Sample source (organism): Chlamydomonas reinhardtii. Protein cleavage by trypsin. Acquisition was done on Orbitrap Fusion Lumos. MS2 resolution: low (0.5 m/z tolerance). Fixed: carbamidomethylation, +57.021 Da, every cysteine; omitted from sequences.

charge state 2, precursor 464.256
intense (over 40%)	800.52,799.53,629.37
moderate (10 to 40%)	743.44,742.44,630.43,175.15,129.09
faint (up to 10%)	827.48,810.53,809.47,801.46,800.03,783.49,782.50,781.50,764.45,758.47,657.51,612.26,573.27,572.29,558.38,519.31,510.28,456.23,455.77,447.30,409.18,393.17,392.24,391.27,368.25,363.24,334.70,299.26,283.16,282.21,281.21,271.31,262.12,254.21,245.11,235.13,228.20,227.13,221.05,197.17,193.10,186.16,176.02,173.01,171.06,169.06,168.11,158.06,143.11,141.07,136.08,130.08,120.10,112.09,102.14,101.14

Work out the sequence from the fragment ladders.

The neutral mass is 926.497 Da for the 2+ precursor at m/z 464.256.

From a start of water plus a proton (19.018), the y ions read from the C-terminal end:
y1 175.15: +156.13 = R
y2 262.12: +86.97 = S
y3 409.18: +147.06 = F
y4 572.29: +163.11 = Y
y5 629.37: +57.08 = G
y6 742.44: +113.07 = L/I
y7 799.53: +57.09 = G
Interval from the last y ion to the full peptide (MH+): 127.97 = K/Q

b fragments, read from the N-terminus, starting with one proton (1.007):
b2 186.16: +185.15 = a gap (could be A + N, or G + K/Q, in either order)
b3 299.26: +113.10 = L/I
b5 519.31: +220.05 = a gap (could be G + Y, in either order)
From the last b ion up to MH+ less water: 390.18 = an unassigned stretch

The peptide that matches is KGLGYFSR, with a calculated mass of 926.497 Da. Note that the steps do not separate L from I or K from Q.

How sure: 99%
What each peak is: 101.14 -> a1; 120.10 -> immonium F; 136.08 -> immonium Y; 168.11 -> b2-H2O; 169.06 -> b2-NH3; 175.15 -> y1; 186.16 -> b2; 245.11 -> y2-NH3; 262.12 -> y2; 271.31 -> a3; 281.21 -> b3-H2O; 299.26 -> b3; 392.24 -> y3-NH3; 393.17 -> y3-NH3 M+1; 409.18 -> y3; 519.31 -> b5; 572.29 -> y4; 573.27 -> y4 M+1; 612.26 -> y5-NH3; 629.37 -> y5; 630.43 -> y5 M+1; 742.44 -> y6; 743.44 -> y6 M+1; 781.50 -> y7-H2O; 782.50 -> y7-NH3; 783.49 -> y7-NH3 M+1; 799.53 -> y7